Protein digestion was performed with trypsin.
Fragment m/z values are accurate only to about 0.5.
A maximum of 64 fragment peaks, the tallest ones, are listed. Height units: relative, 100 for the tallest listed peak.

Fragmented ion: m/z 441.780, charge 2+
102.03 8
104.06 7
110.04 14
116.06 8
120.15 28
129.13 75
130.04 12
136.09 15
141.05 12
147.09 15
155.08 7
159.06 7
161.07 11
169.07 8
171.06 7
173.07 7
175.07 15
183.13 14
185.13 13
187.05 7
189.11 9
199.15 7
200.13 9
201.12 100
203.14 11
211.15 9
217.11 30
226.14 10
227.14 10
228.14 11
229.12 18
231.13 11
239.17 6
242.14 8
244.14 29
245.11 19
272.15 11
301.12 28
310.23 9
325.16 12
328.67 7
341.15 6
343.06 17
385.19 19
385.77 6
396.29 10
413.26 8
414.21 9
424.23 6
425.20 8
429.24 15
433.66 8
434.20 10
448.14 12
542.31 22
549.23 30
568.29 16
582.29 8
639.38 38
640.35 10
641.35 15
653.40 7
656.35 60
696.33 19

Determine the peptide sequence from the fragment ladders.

The precursor sits at m/z 441.780 with charge 2+, so the neutral mass is 881.545 Da.

The y-ion series, read from the C-terminus, with a start of 19.018 (water plus a proton):
y1 147.09: +128.07 = K/Q
y3 341.15: +194.06 = a mass that would fit G + H, or P + P
y5 582.29: +241.14 = a mass that would fit K/Q + L/I
y6 639.38: +57.09 = G
Interval from the last y ion to the full peptide (MH+): 243.17 = a mass that would fit D + K/Q, or E + N, or G + W, or R + S

For the b series, read from the N-terminus and start from a proton (1.007):
b(n) 301.12: +300.11 = a mass that would fit H + Y, or N + W
b(n) 429.24: +128.12 = K/Q
b(n) 542.31: +113.07 = L/I
Beyond the last b ion, up to the whole peptide (MH+, less water): 322.23 = an unresolved gap

Reading, N- to C-terminus: [gap 243.17]G(K/Q)L[gap 194.06](K/Q) (unresolved stretches are given as masses). Mass does not tell L from I, so L stands for either.

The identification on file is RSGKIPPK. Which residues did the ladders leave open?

- RS: calculated 243.133, observed 243.17
- PP: calculated 194.106, observed 194.06
Its calculated mass is 881.545 Da, and the precursor gives 881.545.

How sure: 0.98
Ion assignments: y1 (147.09); y3 (341.15); y5 (582.29); y6 (639.38); b3 (301.12); b4 (429.24); b5 (542.31); a1 (129.13); b2-H2O or y2-H2O (226.14); y2-NH3 or b2-NH3 (227.14); b2 or y2 (244.14); y6 M+1 (640.35)